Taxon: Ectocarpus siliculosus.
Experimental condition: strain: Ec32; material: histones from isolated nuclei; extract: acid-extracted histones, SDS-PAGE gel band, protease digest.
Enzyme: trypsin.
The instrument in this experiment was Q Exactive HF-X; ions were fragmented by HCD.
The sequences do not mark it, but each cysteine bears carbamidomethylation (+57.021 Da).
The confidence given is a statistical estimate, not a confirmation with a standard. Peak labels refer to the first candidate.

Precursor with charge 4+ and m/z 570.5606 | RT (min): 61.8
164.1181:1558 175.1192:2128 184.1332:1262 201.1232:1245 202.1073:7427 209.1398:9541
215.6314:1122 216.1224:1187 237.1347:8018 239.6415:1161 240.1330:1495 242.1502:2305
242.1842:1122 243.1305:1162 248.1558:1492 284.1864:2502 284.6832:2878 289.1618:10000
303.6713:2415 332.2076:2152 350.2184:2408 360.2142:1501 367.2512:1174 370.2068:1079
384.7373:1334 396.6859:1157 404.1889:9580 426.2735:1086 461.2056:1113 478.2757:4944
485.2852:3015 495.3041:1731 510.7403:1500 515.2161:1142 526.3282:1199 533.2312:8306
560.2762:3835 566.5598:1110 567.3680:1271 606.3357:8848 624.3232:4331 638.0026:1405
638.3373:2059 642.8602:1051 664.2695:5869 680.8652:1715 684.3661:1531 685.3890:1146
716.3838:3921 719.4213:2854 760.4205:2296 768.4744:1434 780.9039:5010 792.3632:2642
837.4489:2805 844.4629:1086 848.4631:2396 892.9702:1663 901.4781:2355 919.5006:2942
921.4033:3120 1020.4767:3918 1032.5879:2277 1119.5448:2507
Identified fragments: y1 +R at 175.1192 | y3 +GG at 289.1618 | y4 +N[Deamidated] at 404.1889 | y5 +E at 533.2312 | y6 +M at 664.2695 | y7 +K at 792.3632 | y7(2+) at 396.6859 | y8 +E at 921.4033 | y8(2+) at 461.2056 | y9 +V at 1020.4767 | y9(2+) at 510.7403 | y10 +V at 1119.5448 | y10(2+) at 560.2762 | y11(2+) +K at 624.3232 | y12(2+) +L at 680.8652 | y13(2+) +A at 716.3838 | y14(2+) +E at 780.9039 | y15(2+) +L at 837.4489 | y16(2+) +Q at 901.4781 | b2 +HV at 237.1347 | b3 +L at 350.2184 | b4 +Q at 478.2757 | b4(2+) at 239.6415 | b5 +Q at 606.3357 | b5(2+) at 303.6713 | b6 +L at 719.4213 | b6(2+) at 360.2142 | b7 +E at 848.4631 | b8 +A at 919.5006 | b9 +L at 1032.5879 | y5-H2O at 515.2161 | y16-NH3(2+) at 892.9702 | b3-H2O at 332.2076 | a2 at 209.1398 | LQ internal at 242.1502 | LK internal at 242.1842 | LQQ internal at 370.2068
Likeliest peptide: HVLQQLEALKVVEKMEN[Deamidated]GGR (very strong)
Molecular formula: C98H167N29O31S; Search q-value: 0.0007; Residues whose order the peaks leave open: H1-V2